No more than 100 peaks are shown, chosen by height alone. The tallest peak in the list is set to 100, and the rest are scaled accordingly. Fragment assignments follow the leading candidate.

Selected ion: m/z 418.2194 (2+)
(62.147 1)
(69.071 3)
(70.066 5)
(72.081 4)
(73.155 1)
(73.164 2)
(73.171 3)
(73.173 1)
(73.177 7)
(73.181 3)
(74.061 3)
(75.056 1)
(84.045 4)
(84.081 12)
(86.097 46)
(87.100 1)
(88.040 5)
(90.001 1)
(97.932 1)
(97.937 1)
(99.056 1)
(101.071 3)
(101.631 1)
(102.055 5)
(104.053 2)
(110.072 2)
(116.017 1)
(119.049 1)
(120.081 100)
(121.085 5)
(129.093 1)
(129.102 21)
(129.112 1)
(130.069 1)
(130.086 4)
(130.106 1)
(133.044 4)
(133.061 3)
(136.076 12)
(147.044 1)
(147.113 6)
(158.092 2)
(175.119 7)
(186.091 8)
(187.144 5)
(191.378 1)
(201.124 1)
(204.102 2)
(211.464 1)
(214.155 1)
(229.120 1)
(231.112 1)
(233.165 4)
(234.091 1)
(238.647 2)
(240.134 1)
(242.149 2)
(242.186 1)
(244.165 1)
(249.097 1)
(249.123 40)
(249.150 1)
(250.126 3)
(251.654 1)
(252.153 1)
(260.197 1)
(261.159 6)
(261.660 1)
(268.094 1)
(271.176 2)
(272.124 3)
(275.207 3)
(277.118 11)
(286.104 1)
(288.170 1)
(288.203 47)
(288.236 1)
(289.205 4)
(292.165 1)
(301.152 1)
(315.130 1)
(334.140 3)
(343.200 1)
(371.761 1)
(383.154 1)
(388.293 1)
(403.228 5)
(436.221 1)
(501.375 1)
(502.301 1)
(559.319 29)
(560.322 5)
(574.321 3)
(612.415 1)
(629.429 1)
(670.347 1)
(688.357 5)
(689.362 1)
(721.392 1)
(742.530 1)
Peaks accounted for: {"72.081": "imm V", "84.045": "imm E-H2O", "86.097": "imm L/I", "87.100": "imm L/I isotope", "88.040": "imm D", "102.055": "imm E", "120.081": "imm F", "121.085": "imm F isotope", "129.112": "imm R", "158.092": "y1-NH3", "175.119": "y1", "201.124": "int DI-CO", "229.120": "int DI", "249.123": "a2", "250.126": "a2 isotope", "251.654": "y4++", "271.176": "y2-NH3", "272.124": "int GVD", "277.118": "b2", "288.203": "y2", "289.205": "y2 isotope", "334.140": "b3", "403.228": "y3", "502.301": "y4", "559.319": "y5", "560.322": "y5 isotope", "670.347": "y6-H2O", "688.357": "y6", "689.362": "y6 isotope"}
Best candidate: FEGVDIR 0.99
Modified residues: none
Molecular formula: C37H58N10O12
Error: +0.8 ppm
Protein: Small ribosomal subunit protein uS9 (NEMVEDRAFT_v1g245162, A7SGN4)
Position in protein: 58-64
Measured neutral mass: 834.424 Da

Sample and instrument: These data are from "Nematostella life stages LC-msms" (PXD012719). Sample: Nematostella vectensis. The enzyme used for digestion was trypsin. Fragmentation was carried out by HCD, with Q Exactive as the instrument.